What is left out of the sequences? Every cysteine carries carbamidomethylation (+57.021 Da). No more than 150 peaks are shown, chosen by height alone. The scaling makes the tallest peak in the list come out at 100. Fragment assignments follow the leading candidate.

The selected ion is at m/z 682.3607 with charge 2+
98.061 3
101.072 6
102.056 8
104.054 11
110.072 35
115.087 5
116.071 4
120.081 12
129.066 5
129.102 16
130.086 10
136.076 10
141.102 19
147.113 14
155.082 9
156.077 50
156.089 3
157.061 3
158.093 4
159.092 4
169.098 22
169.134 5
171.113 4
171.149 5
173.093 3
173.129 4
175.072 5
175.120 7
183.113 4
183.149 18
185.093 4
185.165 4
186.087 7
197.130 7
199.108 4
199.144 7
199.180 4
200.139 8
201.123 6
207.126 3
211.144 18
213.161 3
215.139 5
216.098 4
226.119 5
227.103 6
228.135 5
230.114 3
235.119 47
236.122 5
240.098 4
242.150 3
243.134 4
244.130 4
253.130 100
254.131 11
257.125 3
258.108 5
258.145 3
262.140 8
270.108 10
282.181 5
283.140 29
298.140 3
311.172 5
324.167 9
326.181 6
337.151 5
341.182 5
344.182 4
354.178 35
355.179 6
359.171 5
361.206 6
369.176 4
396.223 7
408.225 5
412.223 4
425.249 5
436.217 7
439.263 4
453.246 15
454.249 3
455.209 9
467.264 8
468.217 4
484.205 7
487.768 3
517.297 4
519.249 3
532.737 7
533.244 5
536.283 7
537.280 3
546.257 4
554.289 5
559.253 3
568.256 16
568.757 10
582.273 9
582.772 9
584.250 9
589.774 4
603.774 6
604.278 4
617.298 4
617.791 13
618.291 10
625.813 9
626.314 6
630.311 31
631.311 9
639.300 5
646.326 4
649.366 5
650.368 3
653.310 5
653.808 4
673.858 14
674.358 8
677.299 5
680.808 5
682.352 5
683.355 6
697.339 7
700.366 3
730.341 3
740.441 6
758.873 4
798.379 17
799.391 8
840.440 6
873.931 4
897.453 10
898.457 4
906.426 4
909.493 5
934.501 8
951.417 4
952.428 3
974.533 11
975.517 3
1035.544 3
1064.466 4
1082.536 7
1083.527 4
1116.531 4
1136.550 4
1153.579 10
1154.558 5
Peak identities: imm. E 102.056 | imm. M 104.054 | imm. H 110.072 | y1 156.077 | a2 183.149 | b2 211.144 | y2-H2O 235.119 | y2-H2O M+1 236.122 | y2 253.130 | y2 M+1 254.131 | int ANA 257.125 | b3 282.181 | int PAN 283.140 | y3 324.167 | int TIE 344.182 | int PANA 354.178 | int PANA M+1 355.179 | b4 396.223 | int PANAV 453.246 | int PANAV M+1 454.249 | y4 455.209 | b5 467.264 | y5 584.250 | y12-NH3 2+ 617.298 | y12 2+ 625.813 | y12 2+ M+1 626.314 | b7-H2O 649.366 | b7-H2O M+1 650.368 | prec 2+ 682.352 | y6 697.339 | y7 798.379 | y8 897.453 | y8 M+1 898.457 | b9 909.493 | y10 1082.536 | y11-NH3 1136.550 | y11 1153.579
Ranking:
1) IPANAVTIEMAPH | very strong, 99%
Modified residues: none; Calculated mass: 1362.6966 Da; Precursor mass error: +7.5 ppm; Neutral mass: 1362.707 Da

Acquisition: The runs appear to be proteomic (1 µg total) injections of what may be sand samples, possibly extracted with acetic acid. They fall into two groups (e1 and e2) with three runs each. Proteins were digested with trypsin. Fragmentation method: HCD.